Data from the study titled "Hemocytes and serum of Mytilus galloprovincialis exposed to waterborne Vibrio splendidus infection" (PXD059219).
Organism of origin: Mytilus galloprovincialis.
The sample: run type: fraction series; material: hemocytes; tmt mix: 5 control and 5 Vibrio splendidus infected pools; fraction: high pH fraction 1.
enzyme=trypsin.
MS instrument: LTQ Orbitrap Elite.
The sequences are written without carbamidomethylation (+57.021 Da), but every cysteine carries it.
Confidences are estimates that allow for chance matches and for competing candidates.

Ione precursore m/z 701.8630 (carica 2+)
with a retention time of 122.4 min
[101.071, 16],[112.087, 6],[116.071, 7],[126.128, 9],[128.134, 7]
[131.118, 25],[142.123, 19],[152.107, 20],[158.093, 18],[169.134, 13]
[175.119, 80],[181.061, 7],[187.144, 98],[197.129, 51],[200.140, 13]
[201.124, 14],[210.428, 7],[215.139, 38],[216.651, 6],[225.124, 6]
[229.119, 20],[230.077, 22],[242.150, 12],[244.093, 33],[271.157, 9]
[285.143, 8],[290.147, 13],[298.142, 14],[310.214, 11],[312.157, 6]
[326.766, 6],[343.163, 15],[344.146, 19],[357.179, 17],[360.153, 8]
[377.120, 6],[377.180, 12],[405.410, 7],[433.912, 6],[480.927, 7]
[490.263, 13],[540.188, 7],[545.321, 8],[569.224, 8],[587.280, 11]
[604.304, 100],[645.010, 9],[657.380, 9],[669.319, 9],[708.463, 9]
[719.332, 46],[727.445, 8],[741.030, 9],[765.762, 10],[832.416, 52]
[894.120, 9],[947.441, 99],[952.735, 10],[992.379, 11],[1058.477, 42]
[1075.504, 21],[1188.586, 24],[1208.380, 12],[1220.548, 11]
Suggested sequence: LTLQDIDNISDR - 0.99
PTMs: none
Chemical formula: C58H99N17O23
Monoisotopic mass: 1401.7100 Da
Error: +1.1 ppm
Matched intensity: 72%
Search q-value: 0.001
From protein: Plexin A (MGAL_10B043622, A0A8B6HHP8)
Location: 759-770
Neutral mass: 1401.711 Da
Residues the ladder does not order: L1-T2
Annotation: 175.119 = y1 +R | 290.147 = y2 +D | 377.180 = y3 +S | 490.263 = y4 +I | 604.304 = y5 +N | 719.332 = y6 +D | 832.416 = y7 +I | 947.441 = y8 +D | 1075.504 = y9 +Q | 1188.586 = y10 +L | 215.139 = b2 +LT | 158.093 = y1-NH3 | 360.153 = y3-NH3 | 587.280 = y5-NH3 | 1058.477 = y9-NH3 | 197.129 = b2-H2O | 310.214 = b3-H2O | 187.144 = a2 | 201.124 = internal IS | 229.119 = internal DI | 230.077 = internal DN | 242.150 = internal LQ | 244.093 = internal QD | 343.163 = internal IDN | 344.146 = internal DID | 357.179 = internal LQD | 101.071 = immonium Q | 112.087 = immonium R-NH3